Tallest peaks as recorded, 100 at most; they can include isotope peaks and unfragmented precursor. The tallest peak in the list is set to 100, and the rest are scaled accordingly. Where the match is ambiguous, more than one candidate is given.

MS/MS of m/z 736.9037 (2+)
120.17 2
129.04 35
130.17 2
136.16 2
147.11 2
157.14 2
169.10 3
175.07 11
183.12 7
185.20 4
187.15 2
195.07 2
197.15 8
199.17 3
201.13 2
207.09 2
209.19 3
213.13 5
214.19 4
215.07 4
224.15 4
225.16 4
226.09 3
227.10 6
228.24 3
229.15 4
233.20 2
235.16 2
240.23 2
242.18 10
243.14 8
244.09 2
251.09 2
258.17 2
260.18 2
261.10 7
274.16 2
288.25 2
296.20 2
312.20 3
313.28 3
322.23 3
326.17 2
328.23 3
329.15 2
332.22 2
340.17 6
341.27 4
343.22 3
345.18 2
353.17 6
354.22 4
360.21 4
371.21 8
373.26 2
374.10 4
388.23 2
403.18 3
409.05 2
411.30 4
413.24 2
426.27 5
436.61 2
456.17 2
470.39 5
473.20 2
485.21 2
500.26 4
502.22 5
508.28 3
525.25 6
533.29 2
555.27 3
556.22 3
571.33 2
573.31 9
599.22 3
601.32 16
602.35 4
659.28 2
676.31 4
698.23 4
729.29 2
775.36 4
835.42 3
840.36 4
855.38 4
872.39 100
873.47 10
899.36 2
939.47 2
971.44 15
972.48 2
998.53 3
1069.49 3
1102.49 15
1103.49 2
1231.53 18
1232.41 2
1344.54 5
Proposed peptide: KLEMVPVE[+14.0157]C[+57.0215]VVR (confidence 90%)
Molecular formula: C64H113N17O18S2
Monoisotopic mass: 1471.7891 Da
Backbone bonds with an ion: 10 of 11
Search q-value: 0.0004
Observed mass: 1471.793 Da
Assigned peaks: 175.07 = y1, 224.15 = b2-H2O, 242.18 = b2, 274.16 = y2, 343.22 = a3, 353.17 = b3-H2O, 371.21 = b3, 373.26 = y3, 485.21 = b4-NH3, 502.22 = b4, 533.29 = y4, 573.31 = a5, 601.32 = b5, 602.35 = b5 13C, 659.28 = y5-NH3, 676.31 = y5, 775.36 = y6, 855.38 = y7-NH3, 872.39 = y7, 873.47 = y7 13C, 971.44 = y8, 972.48 = y8 13C, 1102.49 = y9, 1103.49 = y9 13C, 1231.53 = y10, 1232.41 = y10 13C

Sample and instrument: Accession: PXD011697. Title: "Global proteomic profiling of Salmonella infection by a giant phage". The sample was prepared from Salmonella phage SPN3US. Sample details: material: cells; medium: M9CA medium with glucose. Digestion of the proteins employed trypsin. Instrument: Orbitrap Fusion Lumos. MS2 resolution: low (0.5 m/z tolerance).